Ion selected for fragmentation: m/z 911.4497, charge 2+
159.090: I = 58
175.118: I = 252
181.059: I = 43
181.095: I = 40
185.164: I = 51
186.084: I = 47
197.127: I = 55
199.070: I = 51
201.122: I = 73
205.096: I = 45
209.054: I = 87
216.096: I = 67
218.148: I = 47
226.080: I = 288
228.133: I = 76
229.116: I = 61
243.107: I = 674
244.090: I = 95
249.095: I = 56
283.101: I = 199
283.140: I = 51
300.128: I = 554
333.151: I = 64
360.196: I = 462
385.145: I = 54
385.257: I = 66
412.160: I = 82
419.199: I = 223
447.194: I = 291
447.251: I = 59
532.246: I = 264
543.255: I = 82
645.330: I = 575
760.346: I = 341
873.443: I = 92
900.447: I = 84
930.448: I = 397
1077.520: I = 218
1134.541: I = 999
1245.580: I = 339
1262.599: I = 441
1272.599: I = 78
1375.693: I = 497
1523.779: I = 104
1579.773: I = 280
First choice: NQGFLQGFGIDLGDANR
Estimated confidence: very strong, 99%
PTMs: none | Precursor error: +2.4 ppm | Explained intensity: 87% | Bonds covered: 13 of 16 | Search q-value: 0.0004 | Observed mass: 1820.885 Da | Residues the ladder does not order: N1-Q2, G13-D14, A15-N16
Fragment ions:
- 175.118: y1+
- 186.084: QG internal
- 201.122: ID-CO internal
- 205.096: GF internal
- 226.080: b2-NH3+
- 229.116: ID internal
- 243.107: b2+
- 244.090: GDA internal
- 283.101: b3-NH3+
- 300.128: b3+
- 333.151: QGF internal
- 360.196: y3+
- 419.199: a4+
- 447.194: b4+
- 532.246: y5+
- 543.255: b5-NH3+
- 645.330: y6+
- 760.346: y7+
- 873.443: y8+
- 930.448: y9+
- 1077.520: y10+
- 1134.541: y11+
- 1245.580: y12-NH3+
- 1262.599: y12+
- 1375.693: y13+
- 1579.773: y15+

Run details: Peptides were produced with trypsin as the protease. The data come from Q Exactive.